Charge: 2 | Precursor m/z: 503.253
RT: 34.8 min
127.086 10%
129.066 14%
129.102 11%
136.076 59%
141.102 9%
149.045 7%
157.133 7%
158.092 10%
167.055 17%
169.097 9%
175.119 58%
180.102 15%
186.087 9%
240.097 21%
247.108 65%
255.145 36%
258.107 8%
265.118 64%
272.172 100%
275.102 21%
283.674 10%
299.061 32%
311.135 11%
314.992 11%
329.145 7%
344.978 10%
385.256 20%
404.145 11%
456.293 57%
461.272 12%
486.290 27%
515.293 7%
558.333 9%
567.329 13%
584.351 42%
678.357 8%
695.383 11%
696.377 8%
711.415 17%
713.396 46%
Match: EYEQAIPR, probability 99%
Elemental formula: C44H68N12O15
Calculated monoisotopic mass: 1004.4927 Da
Matched intensity: 65%
Bonds covered: 6 of 7
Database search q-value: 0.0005
Organism: Salpingoeca rosetta
Measured neutral mass: 1004.491 Da
Peak identities: 136.076 -> imm Y; 158.092 -> y1-17; 175.119 -> y1; 240.097 -> int(EQ-18); 255.145 -> y2-17; 258.107 -> int(EQ); 265.118 -> a2; 272.172 -> y2; 275.102 -> b2-18; 311.135 -> int(EQA-18); 329.145 -> int(EQA); 385.256 -> y3; 404.145 -> b3-18; 456.293 -> y4; 567.329 -> y5-17; 584.351 -> y5; 695.383 -> y6-18; 713.396 -> y6

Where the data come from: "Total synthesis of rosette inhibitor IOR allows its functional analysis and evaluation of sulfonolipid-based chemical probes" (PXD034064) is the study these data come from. enzyme=trypsin.